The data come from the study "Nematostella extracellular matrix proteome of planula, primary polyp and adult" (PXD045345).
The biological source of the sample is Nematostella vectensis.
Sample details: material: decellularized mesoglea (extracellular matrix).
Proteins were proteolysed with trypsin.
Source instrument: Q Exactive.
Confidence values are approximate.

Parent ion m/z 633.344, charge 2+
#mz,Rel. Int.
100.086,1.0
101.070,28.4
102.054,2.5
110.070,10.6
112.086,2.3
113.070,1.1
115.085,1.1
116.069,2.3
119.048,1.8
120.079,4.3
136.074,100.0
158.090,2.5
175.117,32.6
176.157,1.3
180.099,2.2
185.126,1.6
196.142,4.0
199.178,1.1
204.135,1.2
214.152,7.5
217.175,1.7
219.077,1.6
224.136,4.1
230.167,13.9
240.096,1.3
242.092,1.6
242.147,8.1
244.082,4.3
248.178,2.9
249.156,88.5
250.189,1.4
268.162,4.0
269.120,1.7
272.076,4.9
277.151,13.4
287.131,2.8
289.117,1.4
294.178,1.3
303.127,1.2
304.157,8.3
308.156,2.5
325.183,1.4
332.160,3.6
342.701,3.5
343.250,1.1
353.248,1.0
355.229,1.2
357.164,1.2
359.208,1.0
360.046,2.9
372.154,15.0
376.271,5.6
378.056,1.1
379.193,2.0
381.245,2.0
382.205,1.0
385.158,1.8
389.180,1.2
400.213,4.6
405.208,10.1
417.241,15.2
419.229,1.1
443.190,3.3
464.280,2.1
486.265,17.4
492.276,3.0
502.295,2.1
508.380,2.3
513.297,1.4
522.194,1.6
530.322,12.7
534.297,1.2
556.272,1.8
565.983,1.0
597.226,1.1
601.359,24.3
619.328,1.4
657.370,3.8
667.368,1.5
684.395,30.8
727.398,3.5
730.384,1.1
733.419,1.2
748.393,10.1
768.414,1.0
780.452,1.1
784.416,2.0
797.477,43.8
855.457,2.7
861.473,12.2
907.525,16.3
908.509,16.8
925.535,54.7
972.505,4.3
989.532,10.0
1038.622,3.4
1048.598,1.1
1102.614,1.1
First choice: YIQLM(ox)ALLER
Conf.: 99%
Not ruled out: none found
PTMs: oxidation on M5 | Molecular formula: C57H96N14O16S | Calculated mass: 1264.6849 Da | Matched intensity: 74% | Cleavages seen: 9 of 9 | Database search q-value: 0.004 | Observed mass: 1264.673 Da | Order taken from the database: none
Assigned peaks:
m/z 101.07: Imm-Q
m/z 102.05: Imm-E
m/z 112.09: Imm-R-NH3
m/z 136.07: Imm-Y
m/z 158.09: y1-NH3
m/z 175.12: y1
m/z 185.13: internal AL
m/z 214.15: internal IQ-CO
m/z 219.08: internal M(ox)A
m/z 242.15: internal IQ
m/z 249.16: a2
m/z 277.15: b2
m/z 287.13: y2-NH3
m/z 304.16: y2
m/z 332.16: internal LM(ox)A
m/z 355.23: internal IQL
m/z 389.18: internal QLM(ox)
m/z 400.21: y3-NH3
m/z 405.21: b3
m/z 417.24: y3
m/z 486.27: y8-H2O++
m/z 513.30: y4-NH3
m/z 530.32: y4
m/z 601.36: y5
m/z 684.40: y6-CH4SO
m/z 730.38: y6-H2O
m/z 748.39: y6
m/z 797.48: y7-CH4SO
m/z 861.47: y7
m/z 925.54: y8-CH4SO
m/z 972.51: y8-NH3
m/z 989.53: y8
m/z 1038.62: y9-CH4SO
m/z 1102.61: y9